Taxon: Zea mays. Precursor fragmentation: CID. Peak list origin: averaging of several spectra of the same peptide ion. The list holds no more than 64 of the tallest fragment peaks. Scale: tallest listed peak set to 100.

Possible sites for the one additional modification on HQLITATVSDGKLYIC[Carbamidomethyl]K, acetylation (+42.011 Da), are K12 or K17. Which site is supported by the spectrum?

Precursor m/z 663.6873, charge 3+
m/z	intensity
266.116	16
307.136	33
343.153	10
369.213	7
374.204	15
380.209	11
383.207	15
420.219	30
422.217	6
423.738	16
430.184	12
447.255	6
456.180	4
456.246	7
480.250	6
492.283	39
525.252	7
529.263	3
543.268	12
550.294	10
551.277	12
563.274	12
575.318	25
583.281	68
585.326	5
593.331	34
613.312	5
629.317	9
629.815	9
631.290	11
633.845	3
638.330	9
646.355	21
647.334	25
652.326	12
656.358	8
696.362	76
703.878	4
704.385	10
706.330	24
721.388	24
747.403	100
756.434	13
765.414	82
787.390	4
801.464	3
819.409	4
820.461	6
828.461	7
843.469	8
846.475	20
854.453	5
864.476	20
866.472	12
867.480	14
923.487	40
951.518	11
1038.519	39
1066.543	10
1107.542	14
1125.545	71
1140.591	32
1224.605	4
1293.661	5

The modification is on K12: HQLITATVSDGK[Acetyl]LYIC[Carbamidomethyl]K. Checked against y2 at 307.136, y4 at 583.281 and y5 at 696.362: K12 fits, no fit for K17.

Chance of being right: 99%
Fragment matches:
747.40: b7-H2O
765.41: b7
696.36: y5
1125.55: y9
583.28: y4
923.49: y7
1038.52: y8
492.28: b4
593.33: b5
307.14: y2
420.22: y3
647.33: b12^2+
575.32: b5-H2O
646.36: b6-H2O
864.48: b8
846.48: b8-H2O
423.74: b8-H2O^2+
266.12: b2
374.20: b7-H2O^2+
383.21: b7^2+
1107.54: y9-H2O
430.18: int SDGK[Acetyl]
866.47: y6
563.27: y9^2+
951.52: b9
1066.54: b10
343.15: int DGK[Acetyl]
638.33: b12-H2O^2+
525.25: b10-NH3^2+
447.26: int K[Acetyl]LY
1293.66: b12
703.88: b13^2+
1224.61: y10